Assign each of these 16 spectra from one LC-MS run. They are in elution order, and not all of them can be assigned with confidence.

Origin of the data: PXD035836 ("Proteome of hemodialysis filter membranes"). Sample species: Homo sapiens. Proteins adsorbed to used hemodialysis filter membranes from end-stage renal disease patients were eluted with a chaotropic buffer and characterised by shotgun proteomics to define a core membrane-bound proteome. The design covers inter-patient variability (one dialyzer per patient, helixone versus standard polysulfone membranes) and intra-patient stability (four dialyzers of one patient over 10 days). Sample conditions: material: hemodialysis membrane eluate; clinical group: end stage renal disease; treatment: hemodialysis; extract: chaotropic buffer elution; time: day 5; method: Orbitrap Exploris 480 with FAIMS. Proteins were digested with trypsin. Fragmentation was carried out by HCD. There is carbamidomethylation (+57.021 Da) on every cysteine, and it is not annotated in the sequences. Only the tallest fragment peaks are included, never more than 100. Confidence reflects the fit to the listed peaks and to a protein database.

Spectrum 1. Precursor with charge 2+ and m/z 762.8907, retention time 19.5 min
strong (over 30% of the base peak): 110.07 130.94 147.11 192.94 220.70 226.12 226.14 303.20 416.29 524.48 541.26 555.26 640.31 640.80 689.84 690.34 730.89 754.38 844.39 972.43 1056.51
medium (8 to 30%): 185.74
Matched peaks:
- 147.11: y_1 +K
- 303.20: y_3 +GV
- 416.29: y_4 +L
- 844.39: b_7
- 972.43: b_8 +Q
- 555.26: b_9 2+ +H
- 640.31: b_11 2+ +LG
- 689.84: b_12 2+ +V
- 754.38: prec-NH3 2+
- 110.07: immonium H
- 690.34: b_12 2+ isotope
What it could be:
- LRSDENEQHLGVK: firm

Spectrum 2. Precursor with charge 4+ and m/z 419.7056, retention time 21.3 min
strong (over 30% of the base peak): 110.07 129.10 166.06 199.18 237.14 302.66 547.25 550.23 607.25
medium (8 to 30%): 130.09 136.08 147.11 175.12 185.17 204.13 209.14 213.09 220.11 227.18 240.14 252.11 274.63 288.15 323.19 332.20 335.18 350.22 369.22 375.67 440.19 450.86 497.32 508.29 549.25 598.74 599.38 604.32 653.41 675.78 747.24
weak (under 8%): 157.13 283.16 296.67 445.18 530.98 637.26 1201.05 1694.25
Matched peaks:
- 175.12: y_1 +R
- 604.32: y_5
- 302.66: y_5 2+
- 440.19: y_7 2+ +CD
- 550.23: y_9 2+ +GY
- 607.25: y_10 2+ +N
- 675.78: y_11 2+ +H
- 450.86: y_11 3+
- 227.18: b_2 +LI
- 598.74: y_10-NH3 2+
- 199.18: a_2
- 209.14: int. VH-CO
- 237.14: int. VH
- 252.11: int. HN
- 350.22: int. IVH
- 110.07: immonium H
- 136.08: immonium Y
What it could be:
- LIVHNGYCDGRSER: firm

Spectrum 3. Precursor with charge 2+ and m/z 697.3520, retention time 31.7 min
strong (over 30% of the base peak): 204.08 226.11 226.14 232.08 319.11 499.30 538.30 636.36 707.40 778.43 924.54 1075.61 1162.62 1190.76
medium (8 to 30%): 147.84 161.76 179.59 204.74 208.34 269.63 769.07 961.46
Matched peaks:
- 499.30: y_5
- 636.36: y_6 +H
- 707.40: y_7 +A
- 778.43: y_8 +A
- 1075.61: y_11 +PSL
- 538.30: y_11 2+
- 1162.62: y_12 +S
- 232.08: b_2 +CA
- 319.11: b_3 +S
- 204.08: a_2
What it could be:
- CASPSLAAHGPLGR: good

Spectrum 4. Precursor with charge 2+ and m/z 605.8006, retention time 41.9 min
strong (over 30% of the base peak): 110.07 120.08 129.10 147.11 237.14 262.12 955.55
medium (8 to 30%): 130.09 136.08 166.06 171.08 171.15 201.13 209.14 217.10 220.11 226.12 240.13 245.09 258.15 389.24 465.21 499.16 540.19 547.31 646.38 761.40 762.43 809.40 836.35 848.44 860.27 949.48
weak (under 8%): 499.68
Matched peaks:
- 147.11: y_1 +K
- 389.24: y_3 +IE
- 547.31: y_5 +SA
- 646.38: y_6 +V
- 761.40: y_7 +D
- 848.44: y_8 +S
- 949.48: y_9 +T
- 262.12: b_2 +FN
- 129.10: y_1-H2O
- 130.09: y_1-NH3
- 258.15: y_2-H2O
- 245.09: b_2-NH3
- 120.08: immonium F
What it could be:
- FNTSDVSAIEK: firm

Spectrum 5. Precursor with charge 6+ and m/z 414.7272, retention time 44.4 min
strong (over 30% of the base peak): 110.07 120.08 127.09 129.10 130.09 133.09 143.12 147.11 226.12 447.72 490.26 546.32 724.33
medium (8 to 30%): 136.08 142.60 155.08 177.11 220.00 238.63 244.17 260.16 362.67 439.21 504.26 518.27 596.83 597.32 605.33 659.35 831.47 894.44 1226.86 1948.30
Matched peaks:
- 147.11: y_1 +K
- 546.32: y_5
- 605.33: y_11 2+
- 724.33: b_6
- 362.67: b_6 2+
- 894.44: b_8 +LG
- 447.72: b_8 2+
- 504.26: b_9 2+ +I
- 129.10: y_1-H2O
- 130.09: y_1-NH3
- 596.83: y_11-NH3 2+
- 439.21: b_8-NH3 2+
- 127.09: int. GP-CO
- 155.08: int. GP
- 110.07: immonium H
What it could be:
- KAEEEHLGILGPQLHADVGDKVK: good

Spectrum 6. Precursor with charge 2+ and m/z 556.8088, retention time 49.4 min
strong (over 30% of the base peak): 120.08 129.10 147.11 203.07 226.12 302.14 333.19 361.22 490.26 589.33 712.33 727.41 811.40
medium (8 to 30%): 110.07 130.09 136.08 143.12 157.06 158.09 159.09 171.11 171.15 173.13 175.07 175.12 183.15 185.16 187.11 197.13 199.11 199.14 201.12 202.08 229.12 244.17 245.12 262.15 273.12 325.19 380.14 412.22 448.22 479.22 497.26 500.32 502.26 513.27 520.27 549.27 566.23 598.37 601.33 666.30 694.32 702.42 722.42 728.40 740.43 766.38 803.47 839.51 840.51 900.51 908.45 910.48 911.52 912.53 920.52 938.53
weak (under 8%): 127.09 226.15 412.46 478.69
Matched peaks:
- 175.12: y_1 +R
- 598.37: y_5
- 727.41: y_6 +E
- 840.51: y_7 +I
- 202.08: b_2 +SN
- 273.12: b_3 +A
- 158.09: y_1-NH3
- 245.12: a_3
What it could be:
- SNAIEVNIPR: good

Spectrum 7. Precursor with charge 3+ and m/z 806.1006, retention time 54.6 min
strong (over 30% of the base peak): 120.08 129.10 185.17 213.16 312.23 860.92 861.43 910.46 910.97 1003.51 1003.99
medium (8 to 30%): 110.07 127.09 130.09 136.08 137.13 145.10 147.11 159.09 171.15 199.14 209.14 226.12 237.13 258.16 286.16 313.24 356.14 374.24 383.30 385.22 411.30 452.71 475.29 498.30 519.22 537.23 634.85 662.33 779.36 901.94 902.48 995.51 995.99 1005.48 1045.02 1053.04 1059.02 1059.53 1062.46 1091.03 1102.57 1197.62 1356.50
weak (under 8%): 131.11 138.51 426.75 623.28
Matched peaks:
- 147.11: y_1 +K
- 374.24: y_4 +GGI
- 475.29: y_5 +T
- 1197.62: y_12
- 860.92: y_17 2+
- 910.46: y_18 2+ +V
- 1003.51: y_19 2+ +W
- 1053.04: y_20 2+ +V
- 1102.57: y_21 2+ +V
- 213.16: b_2 +IV
- 312.23: b_3 +V
- 411.30: b_4 +V
- 129.10: y_1-H2O
- 130.09: y_1-NH3
- 901.94: y_18-NH3 2+
- 185.17: a_2
- 383.30: a_4
- 171.15: int. VV-CO
- 199.14: int. VV
- 258.16: int. VW-CO
- 286.16: int. VW
- 385.22: int. VVW
- 110.07: immonium H
- 159.09: immonium W
- 861.43: y_17 2+ isotope
What it could be:
- IVVVWVGTNNHGHTAEQVTGGIK: good

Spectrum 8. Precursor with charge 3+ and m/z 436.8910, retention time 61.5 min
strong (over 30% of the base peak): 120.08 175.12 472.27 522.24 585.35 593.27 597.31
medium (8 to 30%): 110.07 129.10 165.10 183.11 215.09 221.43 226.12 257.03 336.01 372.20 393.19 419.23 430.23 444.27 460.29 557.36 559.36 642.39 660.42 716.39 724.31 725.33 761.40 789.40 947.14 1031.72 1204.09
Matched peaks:
- 175.12: y_1 +R
- 393.19: y_3 +MS
- 522.24: y_4 +E
- 593.27: y_5 +A
- 724.31: y_6 +M
- 472.27: b_4
- 585.35: b_5 +L
- 716.39: b_6 +M
- 444.27: a_4
- 557.36: a_5
What it could be:
- RMALLMAEMSR: firm

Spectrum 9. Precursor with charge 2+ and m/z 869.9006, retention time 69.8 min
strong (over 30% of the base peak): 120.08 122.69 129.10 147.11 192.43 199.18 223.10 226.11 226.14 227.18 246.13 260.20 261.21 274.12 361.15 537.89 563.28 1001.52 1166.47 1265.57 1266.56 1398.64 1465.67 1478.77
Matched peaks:
- 147.11: y_1 +K
- 563.28: y_5
- 1166.47: y_10
- 1265.57: y_11 +V
- 1465.67: y_13 +SL
- 274.12: b_2 +CL
- 361.15: b_3 +S
- 129.10: y_1-H2O
- 246.13: a_2
What it could be:
- CLSLVMDDEIESEAK: good

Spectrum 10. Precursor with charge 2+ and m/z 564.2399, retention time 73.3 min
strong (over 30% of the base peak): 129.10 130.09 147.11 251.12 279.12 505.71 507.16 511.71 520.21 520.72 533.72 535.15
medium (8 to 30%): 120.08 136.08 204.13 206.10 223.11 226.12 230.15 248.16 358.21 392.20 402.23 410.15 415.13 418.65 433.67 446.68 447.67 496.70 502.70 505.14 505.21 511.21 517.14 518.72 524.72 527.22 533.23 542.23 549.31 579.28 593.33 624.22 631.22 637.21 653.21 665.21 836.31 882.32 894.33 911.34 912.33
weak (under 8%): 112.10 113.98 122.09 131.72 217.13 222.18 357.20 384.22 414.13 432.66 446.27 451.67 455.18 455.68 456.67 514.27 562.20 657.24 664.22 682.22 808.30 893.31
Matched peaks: no ion series assigned
What it could be: unidentified

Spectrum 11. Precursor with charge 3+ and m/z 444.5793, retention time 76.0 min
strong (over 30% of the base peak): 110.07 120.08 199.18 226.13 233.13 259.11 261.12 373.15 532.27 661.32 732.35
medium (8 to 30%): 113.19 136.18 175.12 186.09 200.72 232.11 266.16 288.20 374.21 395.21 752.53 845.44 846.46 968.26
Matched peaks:
- 175.12: y_1 +R
- 288.20: y_2 +L
- 532.27: y_4 +DE
- 661.32: y_5 +E
- 732.35: y_6 +A
- 845.44: y_7 +L
- 199.18: a_2
- 374.21: int. LPY
What it could be:
- LLPYLAEDELR: firm

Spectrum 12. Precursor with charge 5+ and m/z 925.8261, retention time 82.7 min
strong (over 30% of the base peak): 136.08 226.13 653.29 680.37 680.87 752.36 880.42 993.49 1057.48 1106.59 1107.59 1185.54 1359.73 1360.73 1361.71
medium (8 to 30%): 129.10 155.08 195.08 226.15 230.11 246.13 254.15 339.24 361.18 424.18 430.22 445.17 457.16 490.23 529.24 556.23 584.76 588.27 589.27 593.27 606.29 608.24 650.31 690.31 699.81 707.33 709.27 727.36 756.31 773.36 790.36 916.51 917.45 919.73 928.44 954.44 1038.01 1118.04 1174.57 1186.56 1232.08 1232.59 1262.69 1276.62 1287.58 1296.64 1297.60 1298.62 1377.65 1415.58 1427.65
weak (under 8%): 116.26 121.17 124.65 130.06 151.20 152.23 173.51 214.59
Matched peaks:
- 916.51: y_8
- 1038.01: y_17 2+
- 1118.04: y_18 2+ +C
- 1174.57: y_19 2+ +L
- 1232.08: y_20 2+ +D
- 1377.65: y_22 2+ +YQ
- 430.22: b_3 +CIR
- 727.36: b_6 +PAE
- 928.44: b_8 +SN
- 1057.48: b_9 +E
- 529.24: b_9 2+
- 1185.54: b_10 +Q
- 593.27: b_10 2+
- 1298.62: b_11 +I
- 1427.65: b_12 +E
- 129.10: y_1-H2O
- 1287.58: y_21-NH3 2+
- 584.76: b_10-NH3 2+
- 246.13: a_2
- 136.08: immonium Y
- 1232.59: y_20 2+ isotope
What it could be:
- CIRPAESNEQIEETDVYQDLCWEHLSDEYVCSRPLVGK: good

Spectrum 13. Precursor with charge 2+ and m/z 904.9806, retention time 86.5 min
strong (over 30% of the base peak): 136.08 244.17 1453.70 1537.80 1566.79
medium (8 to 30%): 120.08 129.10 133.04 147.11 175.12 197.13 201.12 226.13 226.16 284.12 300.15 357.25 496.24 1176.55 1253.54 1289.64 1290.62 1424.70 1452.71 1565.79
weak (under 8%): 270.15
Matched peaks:
- 147.11: y_1 +K
- 244.17: y_2 +P
- 357.25: y_3 +L
- 1176.55: b_10
- 1289.64: b_11 +L
- 1452.71: b_12 +Y
- 1565.79: b_13 +L
- 129.10: y_1-H2O
- 226.16: y_2-H2O
- 1424.70: a_12
- 1537.80: a_13
- 201.12: int. SL
- 300.15: int. EIG
- 120.08: immonium F
- 136.08: immonium Y
- 1453.70: b_12 isotope
- 1566.79: b_13 isotope
What it could be:
- DSLEFREIGELYLPK: good

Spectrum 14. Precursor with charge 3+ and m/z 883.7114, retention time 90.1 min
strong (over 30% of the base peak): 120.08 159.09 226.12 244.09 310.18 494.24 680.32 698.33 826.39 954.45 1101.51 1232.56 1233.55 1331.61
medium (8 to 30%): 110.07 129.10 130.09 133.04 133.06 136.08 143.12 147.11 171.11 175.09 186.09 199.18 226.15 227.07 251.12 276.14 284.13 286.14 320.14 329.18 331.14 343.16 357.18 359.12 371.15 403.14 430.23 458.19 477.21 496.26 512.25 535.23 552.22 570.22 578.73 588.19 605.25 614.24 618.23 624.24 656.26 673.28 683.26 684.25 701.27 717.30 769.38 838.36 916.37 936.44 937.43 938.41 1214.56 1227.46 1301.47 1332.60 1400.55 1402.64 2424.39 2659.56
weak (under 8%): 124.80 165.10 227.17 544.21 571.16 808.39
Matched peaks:
- 147.11: y_1 +K
- 310.18: y_2 +Y
- 512.25: y_3 +W[Oxidation]
- 698.33: y_4 +W
- 769.38: y_5 +A
- 826.39: y_6 +G
- 954.45: y_7 +Q
- 1101.51: y_8 +F
- 1232.56: y_9 +M
- 1331.61: y_10 +V
- 1402.64: y_11 +A
- 244.09: b_2 +DQ
- 359.12: b_3 +D
- 588.19: b_5 +ND
- 701.27: b_6 +L
- 916.37: b_8 +NT
- 129.10: y_1-H2O
- 130.09: y_1-NH3
- 494.24: y_3-H2O
- 680.32: y_4-H2O
- 937.43: y_7-NH3
- 227.07: b_2-NH3
- 571.16: b_5-NH3
- 683.26: b_6-H2O
- 684.25: b_6-NH3
- 1301.47: b_12-NH3
- 1400.55: b_13-NH3
- 673.28: a_6
- 143.12: int. AV-CO
- 171.11: int. AV
- 186.09: int. QG
- 276.14: int. FQ
- 329.18: int. LNT
- 331.14: int. CAV
- 403.14: int. GNCA
- 458.19: int. DNDL
- 552.22: int. WW[Oxidation]Y
- 120.08: immonium F
- 133.04: immonium C(cam)
- 136.08: immonium Y
- 159.09: immonium W
What it could be:
- DQDNDLNTGNCAVMFQGAWW[Oxidation]YK: tentative
- DQDNDLNTGNCAVMFQGAW[Oxidation]WYK: tentative

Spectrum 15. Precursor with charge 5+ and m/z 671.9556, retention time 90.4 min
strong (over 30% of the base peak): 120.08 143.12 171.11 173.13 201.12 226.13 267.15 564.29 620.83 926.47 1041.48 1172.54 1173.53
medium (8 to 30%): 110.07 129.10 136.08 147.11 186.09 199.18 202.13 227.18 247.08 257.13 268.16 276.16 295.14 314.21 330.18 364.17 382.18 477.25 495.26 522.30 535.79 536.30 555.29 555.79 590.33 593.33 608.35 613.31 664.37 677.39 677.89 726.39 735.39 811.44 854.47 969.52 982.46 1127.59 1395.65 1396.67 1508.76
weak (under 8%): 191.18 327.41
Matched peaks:
- 147.11: y_1 +K
- 613.31: y_6
- 726.39: y_7 +I
- 969.52: y_9 +DK
- 535.79: y_10 2+ +T
- 1127.59: y_11 +G
- 564.29: y_11 2+
- 620.83: y_12 2+ +L
- 677.39: y_13 2+ +I
- 295.14: b_2 +FF
- 382.18: b_3 +S
- 495.26: b_4 +L
- 608.35: b_5 +L
- 129.10: y_1-H2O
- 555.29: y_11-H2O 2+
- 555.79: y_11-NH3 2+
- 364.17: b_3-H2O
- 477.25: b_4-H2O
- 590.33: b_5-H2O
- 267.15: a_2
- 173.13: int. SL-CO
- 186.09: int. NA
- 199.18: int. LL-CO
- 201.12: int. SL
- 227.18: int. LL
- 314.21: int. SLL
- 110.07: immonium H
- 120.08: immonium F
- 677.89: y_13 2+ isotope
What it could be:
- FFSLLSGSLNSHGLELNADILGTDKINSGAHK: good
Probable co-eluting peptide: AVMDDFAAFVEK, 2+, precursor 671.82. Ions: b_2 171.11, y_2 276.16, y_4 522.30, y_5 593.33, y_6 664.37, y_7 811.44, y_8 926.47, y_10 1172.54

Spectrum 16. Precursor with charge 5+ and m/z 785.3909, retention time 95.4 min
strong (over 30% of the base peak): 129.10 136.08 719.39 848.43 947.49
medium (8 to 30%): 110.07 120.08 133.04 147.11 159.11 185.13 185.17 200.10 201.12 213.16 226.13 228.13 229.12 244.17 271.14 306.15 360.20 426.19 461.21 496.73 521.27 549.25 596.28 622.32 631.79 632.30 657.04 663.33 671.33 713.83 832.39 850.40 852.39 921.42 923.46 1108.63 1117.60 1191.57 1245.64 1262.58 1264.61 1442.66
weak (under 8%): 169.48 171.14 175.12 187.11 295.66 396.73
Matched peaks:
- 175.12: y_1 +R
- 719.39: y_6
- 360.20: y_6 2+
- 848.43: y_7 +E
- 947.49: y_8 +V
- 1117.60: y_10 +GL
- 185.13: b_2 +AL
- 549.25: b_5 +CGF
- 921.42: b_9
- 1262.58: b_13
- 632.30: b_6-H2O
- 185.17: int. LV-CO
- 200.10: int. AQ
- 201.12: int. VE-CO
- 213.16: int. LV
- 229.12: int. VE
- 271.14: int. AAQ
- 306.15: int. GFT
- 120.08: immonium F
- 133.04: immonium C(cam)
- 136.08: immonium Y
What it could be:
- ALCGFTEAAAQAAYLVGVSDPNSQAGQQGLVEPTQFAR: good